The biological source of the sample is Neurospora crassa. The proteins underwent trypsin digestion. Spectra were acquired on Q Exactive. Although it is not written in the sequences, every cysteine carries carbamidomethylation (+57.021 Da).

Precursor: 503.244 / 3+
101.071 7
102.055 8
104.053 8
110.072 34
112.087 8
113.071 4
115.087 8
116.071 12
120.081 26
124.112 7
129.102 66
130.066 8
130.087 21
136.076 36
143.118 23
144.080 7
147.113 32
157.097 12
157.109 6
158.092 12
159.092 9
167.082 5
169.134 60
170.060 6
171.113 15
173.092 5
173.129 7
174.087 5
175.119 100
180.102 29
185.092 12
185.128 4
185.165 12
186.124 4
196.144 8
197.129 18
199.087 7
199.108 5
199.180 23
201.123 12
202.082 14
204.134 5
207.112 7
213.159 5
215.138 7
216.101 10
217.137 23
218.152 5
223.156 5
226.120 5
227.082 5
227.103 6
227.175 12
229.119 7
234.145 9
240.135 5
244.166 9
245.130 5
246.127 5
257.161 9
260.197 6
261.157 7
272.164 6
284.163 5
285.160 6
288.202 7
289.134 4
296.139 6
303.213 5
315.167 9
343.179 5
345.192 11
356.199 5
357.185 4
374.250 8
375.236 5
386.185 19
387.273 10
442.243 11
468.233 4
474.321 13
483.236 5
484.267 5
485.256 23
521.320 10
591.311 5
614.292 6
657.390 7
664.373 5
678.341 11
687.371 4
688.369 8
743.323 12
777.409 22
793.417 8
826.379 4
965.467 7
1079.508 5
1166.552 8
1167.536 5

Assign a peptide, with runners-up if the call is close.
{"LMPSNGDEE[Methyl]FAKR": "highly likely", "LMPSNGDE[Methyl]EFAKR": "less likely"}
Same sequence; the site is what is uncertain.

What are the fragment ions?
102.055 is imm(E), 104.053 is imm(M), 112.087 is imm(R-NH3), 120.081 is imm(F), 157.109 is y1-H2O, 158.092 is y1-NH3, 175.119 is y1, 217.137 is a2, 245.130 is b2, 303.213 is y2, 374.250 is y3, 483.236 is y8²⁺, 521.320 is y4, 664.373 is y5, 793.417 is y6, 965.467 is y8, 1079.508 is y9

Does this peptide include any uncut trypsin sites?
Missed cleavage count: 1; located after K12.

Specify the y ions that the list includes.
y1, y2, y3, y4, y5, y6, y8 and y9.

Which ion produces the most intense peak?
At m/z 175.119 the ion is y1, which denotes the last residue (R), charge 1+.